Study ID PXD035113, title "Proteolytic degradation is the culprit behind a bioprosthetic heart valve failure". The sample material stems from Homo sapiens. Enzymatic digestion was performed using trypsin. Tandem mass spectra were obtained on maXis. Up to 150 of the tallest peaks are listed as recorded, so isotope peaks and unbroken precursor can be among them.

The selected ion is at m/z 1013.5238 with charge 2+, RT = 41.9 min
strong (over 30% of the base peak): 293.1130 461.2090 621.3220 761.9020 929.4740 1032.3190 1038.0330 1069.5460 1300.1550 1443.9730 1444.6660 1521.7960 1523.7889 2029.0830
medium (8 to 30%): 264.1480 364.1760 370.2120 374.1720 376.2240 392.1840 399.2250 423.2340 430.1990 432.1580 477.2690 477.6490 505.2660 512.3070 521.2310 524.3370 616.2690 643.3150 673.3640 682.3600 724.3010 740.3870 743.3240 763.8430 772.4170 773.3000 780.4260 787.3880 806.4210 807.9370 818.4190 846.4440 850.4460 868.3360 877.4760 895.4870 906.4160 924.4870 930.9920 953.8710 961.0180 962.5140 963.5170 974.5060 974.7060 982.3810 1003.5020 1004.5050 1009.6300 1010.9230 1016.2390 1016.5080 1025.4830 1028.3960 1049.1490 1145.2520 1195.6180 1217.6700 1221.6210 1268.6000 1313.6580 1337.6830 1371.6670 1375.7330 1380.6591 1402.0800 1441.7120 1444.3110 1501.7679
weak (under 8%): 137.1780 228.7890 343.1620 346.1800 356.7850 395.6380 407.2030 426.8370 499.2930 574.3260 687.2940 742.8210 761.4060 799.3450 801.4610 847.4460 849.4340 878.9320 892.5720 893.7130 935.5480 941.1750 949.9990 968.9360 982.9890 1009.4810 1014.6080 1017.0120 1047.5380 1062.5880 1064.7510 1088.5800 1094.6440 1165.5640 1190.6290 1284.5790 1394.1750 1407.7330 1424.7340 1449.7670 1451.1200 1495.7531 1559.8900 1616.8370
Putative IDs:
#1 EYVLPSFEVIVEPTEKF (firm)
Modifications: none; Calculated monoisotopic mass: 2025.0347 Da; Bonds covered: 10 of 16; Protein: Complement C3 (C3, P01024); Location: 226-242; Measured neutral mass: 2025.033 Da; Residues the ladder does not order: E1-Y2, E8-V9, V11-E12, P13-K16
Ion assignments: 621.3220 (y5) | 849.4340 (y7) | 962.5140 (y8) | 1190.6290 (y10) | 1337.6830 (y11) | 1424.7340 (y12) | 1521.7960 (y13) | 761.4060 (y13++) | 293.1130 (b2) | 392.1840 (b3) | 505.2660 (b4) | 930.9920 (b16++) | 1407.7330 (y12-NH3) | 1616.8370 (y14-H2O) | 374.1720 (b3-H2O) | 818.4190 (b7-H2O) | 477.2690 (a4) | 963.5170 (y8 isotope)